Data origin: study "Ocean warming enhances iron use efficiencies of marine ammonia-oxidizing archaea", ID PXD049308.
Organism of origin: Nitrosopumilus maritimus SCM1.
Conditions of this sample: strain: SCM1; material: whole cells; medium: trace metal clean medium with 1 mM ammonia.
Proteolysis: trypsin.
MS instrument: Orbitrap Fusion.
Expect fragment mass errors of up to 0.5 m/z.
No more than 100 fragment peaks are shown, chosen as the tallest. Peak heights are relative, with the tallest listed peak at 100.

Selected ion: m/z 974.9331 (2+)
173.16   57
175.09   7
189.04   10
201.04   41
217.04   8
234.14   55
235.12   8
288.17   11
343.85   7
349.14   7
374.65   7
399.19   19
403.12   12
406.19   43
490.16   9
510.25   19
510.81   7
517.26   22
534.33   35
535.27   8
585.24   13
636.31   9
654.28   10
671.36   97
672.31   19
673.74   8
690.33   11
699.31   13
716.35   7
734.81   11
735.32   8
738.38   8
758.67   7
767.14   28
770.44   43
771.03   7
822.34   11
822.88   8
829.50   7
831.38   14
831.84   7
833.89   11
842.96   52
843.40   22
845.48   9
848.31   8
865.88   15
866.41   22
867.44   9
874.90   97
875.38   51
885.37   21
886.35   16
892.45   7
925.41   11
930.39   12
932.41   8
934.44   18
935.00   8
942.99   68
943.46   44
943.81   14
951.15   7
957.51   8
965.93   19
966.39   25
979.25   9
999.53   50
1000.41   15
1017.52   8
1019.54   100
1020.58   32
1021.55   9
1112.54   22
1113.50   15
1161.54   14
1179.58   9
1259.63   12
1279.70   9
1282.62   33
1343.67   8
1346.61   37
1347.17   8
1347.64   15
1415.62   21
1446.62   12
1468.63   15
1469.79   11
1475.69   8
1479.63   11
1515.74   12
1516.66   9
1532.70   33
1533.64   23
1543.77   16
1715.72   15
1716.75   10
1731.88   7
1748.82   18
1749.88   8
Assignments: 234.14 [y_2]; 349.14 [y_3]; 406.19 [y_4]; 534.33 [y_5]; 671.36 [y_6]; 770.44 [y_7]; 885.37 [y_8]; 999.53 [y_9]; 1112.54 [y_10]; 1259.63 [y_11]; 1346.61 [y_12]; 673.74 [y_12^2]; 1475.69 [y_13]; 738.38 [y_13^2]; 1532.70 [y_14]; 767.14 [y_14^2]; 831.38 [y_15^2]; 1748.82 [y_16]; 874.90 [y_16^2]; 201.04 [b_2]; 288.17 [b_3]; 690.33 [b_7]; 1179.58 [b_11]; 1415.62 [b_13]; 1543.77 [b_14]; 1715.72 [b_16]; 517.26 [y_5-NH3]; 654.28 [y_6-NH3]; 1731.88 [y_16-NH3]; 399.19 [b_4-H2O]; 585.24 [b_6-H2O]; 932.41 [b_9-H2O]; 1161.54 [b_11-H2O]; 173.16 [a_2]; 1515.74 [a_14 or y_14-NH3]; 965.93 [p-H2O^2]; 535.27 [y_5+i]; 1000.41 [y_9+i]; 1113.50 [y_10+i]; 1533.64 [y_14+i]; 1716.75 [b_16+i]; 1749.88 [y_16+i]
Top candidate: TVSEGESM(+15.99)LNDVHQGDSK
Probability: 99%
Modifications: oxidation on M8; Molecular formula: C77H125N23O34S; Monoisotopic mass: 1947.8480 Da; Source protein: DNA primase DnaG (dnaG, A9A2F9); Measured neutral mass: 1947.852 Da